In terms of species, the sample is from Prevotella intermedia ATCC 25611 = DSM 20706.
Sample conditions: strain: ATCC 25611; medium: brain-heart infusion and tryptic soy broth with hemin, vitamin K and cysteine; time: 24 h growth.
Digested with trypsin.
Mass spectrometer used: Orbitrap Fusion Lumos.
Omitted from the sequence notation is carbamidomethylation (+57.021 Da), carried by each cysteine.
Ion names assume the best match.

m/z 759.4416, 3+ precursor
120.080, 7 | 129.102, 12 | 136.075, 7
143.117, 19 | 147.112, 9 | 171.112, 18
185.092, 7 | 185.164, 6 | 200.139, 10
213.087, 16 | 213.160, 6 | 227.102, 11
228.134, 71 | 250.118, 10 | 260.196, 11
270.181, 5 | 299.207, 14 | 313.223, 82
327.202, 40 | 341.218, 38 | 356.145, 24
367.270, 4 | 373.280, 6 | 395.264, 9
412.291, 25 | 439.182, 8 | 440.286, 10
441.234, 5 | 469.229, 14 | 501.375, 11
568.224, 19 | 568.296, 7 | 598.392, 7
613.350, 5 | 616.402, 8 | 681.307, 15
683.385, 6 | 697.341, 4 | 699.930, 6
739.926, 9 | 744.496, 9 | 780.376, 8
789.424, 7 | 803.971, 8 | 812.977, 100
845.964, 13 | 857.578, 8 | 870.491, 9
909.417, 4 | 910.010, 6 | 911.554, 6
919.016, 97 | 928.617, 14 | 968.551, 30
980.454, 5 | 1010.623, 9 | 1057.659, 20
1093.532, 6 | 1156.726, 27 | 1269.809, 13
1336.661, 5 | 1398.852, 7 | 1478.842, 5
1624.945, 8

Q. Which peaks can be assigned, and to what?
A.
ion	m/z
y1 +K	147.112
y2 +I	260.196
y3 +L	373.280
y4 +K	501.375
y5 +D	616.402
y6 +K	744.496
y7 +L	857.578
y8 +A	928.617
y9 +E	1057.659
y10 +V	1156.726
y11 +I	1269.809
y12 +E	1398.852
y12++	699.930
y14 +PE	1624.945
y14++	812.977
y15++ +D	870.491
y16++ +P	919.016
y17++ +V	968.551
b2 +LG	171.112
b3 +G	228.134
b4 +I	341.218
b5 +V	440.286
y1-H2O	129.102
y5-H2O	598.392
y14-H2O++	803.971
y16-H2O++	910.010
a2	143.117
a3	200.139
a4	313.223
a5	412.291
int PD-CO	185.092
int IV-CO	185.164
int PD	213.087
int IV	213.160
int PE	227.102
int GIV	270.181
int GGIV	327.202
int PEE	356.145
int PDPE	439.182
int PEEI	469.229
int PDPEE	568.224
int PEEIV	568.296
int PDPEEI	681.307
int PEEIVE	697.341

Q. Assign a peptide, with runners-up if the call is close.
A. {"LGGIVPDPEEIVEALKDKLIK": "very high, 99%"}

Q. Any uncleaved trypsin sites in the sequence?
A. The enzyme failed to cut after K16 and K18, giving a count of 2.

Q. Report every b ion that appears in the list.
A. b2, b3, b4 and b5.